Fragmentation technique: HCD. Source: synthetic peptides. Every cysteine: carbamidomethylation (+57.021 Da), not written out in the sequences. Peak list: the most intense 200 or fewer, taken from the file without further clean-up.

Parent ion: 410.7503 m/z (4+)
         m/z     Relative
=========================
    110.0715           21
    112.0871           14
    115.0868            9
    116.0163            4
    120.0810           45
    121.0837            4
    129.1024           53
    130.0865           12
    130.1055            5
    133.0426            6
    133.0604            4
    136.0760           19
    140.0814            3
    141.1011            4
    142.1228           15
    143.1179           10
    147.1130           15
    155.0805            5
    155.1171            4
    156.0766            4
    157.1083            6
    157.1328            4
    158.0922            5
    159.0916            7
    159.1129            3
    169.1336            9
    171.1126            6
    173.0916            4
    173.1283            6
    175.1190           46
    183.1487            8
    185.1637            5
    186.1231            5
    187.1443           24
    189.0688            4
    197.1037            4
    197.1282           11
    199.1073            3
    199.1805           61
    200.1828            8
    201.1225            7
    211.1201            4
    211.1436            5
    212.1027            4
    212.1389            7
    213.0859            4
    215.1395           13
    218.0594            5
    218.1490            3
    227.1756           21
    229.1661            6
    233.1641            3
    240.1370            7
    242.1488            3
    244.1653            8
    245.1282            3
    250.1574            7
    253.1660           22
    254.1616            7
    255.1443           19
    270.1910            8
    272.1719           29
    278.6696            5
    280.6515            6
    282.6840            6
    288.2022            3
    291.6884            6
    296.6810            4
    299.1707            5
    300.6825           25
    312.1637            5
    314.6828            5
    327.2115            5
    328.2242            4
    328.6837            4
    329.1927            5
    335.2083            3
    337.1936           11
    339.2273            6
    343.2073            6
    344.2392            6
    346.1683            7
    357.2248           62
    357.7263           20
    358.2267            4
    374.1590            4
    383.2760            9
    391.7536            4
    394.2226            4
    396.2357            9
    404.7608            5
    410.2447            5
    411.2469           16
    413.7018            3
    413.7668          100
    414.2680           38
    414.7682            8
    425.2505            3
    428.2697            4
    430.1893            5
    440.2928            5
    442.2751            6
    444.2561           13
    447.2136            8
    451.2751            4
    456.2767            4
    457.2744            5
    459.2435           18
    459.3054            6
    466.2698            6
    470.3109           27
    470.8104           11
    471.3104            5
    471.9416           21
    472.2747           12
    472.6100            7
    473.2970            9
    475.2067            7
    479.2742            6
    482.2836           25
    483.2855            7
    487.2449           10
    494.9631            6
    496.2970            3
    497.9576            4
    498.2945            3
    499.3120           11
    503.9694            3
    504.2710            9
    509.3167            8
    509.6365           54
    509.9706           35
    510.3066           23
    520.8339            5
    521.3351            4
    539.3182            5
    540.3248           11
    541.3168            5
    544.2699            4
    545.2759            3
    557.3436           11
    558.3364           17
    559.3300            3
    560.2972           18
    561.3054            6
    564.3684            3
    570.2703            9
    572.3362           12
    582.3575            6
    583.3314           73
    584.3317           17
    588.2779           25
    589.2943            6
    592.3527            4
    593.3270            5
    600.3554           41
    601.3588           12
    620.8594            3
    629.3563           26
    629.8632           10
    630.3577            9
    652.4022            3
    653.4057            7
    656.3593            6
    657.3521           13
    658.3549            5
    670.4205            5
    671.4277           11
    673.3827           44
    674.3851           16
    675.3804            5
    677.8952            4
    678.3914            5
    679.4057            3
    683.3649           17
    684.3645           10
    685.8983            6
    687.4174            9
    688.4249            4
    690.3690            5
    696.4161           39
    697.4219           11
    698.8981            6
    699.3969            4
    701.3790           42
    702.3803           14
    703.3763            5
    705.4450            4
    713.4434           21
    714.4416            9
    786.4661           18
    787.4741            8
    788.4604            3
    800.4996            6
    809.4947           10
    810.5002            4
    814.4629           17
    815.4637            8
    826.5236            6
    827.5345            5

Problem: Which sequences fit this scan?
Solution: LLRGCTLLLTARPR, 99%

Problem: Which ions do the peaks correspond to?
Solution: 112.0871 [Imm-R-NH3], 133.0426 [Imm-C(cam)], 155.0805 [int TA-H2O], 157.1083 [y1-H2O], 158.0922 [y1-NH3], 173.0916 [int TA], 175.1190 [y1], 187.1443 [int TL-CO], 197.1282 [int TL-H2O], 199.1805 [a2], 200.1828 [a2+i], 212.1389 [b4-NH3^2], 215.1395 [int TL], 218.0594 [int GC], 227.1756 [b2], 250.1574 [y4^2], 254.1616 [y2-H2O], 255.1443 [y2-NH3], 270.1910 [int LR], 272.1719 [y2], 300.6825 [y5^2], 327.2115 [int LRG], 328.2242 [int TLL], 329.1927 [int TAR], 357.2248 [y6^2], 357.7263 [y6^2+i], 358.2267 [y6^2+2i], 374.1590 [int RGC], 383.2760 [b3], 404.7608 [y7-H2O^2], 413.7668 [y7^2], 414.2680 [y7^2+i], 414.7682 [y7^2+2i], 428.2697 [y3], 440.2928 [b4], 442.2751 [int LTAR], 470.3109 [y8^2], 470.8104 [y8^2+i], 471.3104 [y8^2+2i], 471.9416 [y12^3], 472.2747 [y12^3+i], 472.6100 [y12^3+2i], 475.2067 [int RGCT], 482.2836 [y4-NH3], 483.2855 [y4-NH3+i], 487.2449 [int LRGC], 499.3120 [y4], 509.6365 [y13^3], 509.9706 [y13^3+i], 510.3066 [y13^3+2i], 520.8339 [y9^2], 521.3351 [y9^2+i], 583.3314 [y5-NH3], 584.3317 [y5-NH3+i], 600.3554 [y5], 601.3588 [y5+i], 629.3563 [y11^2], 629.8632 [y11^2+i], 673.3827 [a6], 674.3851 [a6+i], 683.3649 [b6-H2O], 684.3645 [b6-H2O+i], 696.4161 [y6-NH3], 697.4219 [y6-NH3+i], 698.8981 [y12-NH3^2], 699.3969 [y12-NH3^2+i], 701.3790 [b6], 702.3803 [b6+i], 713.4434 [y6], 714.4416 [y6+i], 786.4661 [a7], 787.4741 [a7+i], 809.4947 [y7-NH3], 810.5002 [y7-NH3+i], 814.4629 [b7], 815.4637 [b7+i], 826.5236 [y7], 827.5345 [y7+i]

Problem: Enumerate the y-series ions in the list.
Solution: y1, y2, y3, y4, y5, y6, y7, y8, y9, y11, y12 and y13.

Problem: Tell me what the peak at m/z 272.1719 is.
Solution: m/z 272.1719 represents y2, namely the last 2 residues (PR), charge 1+.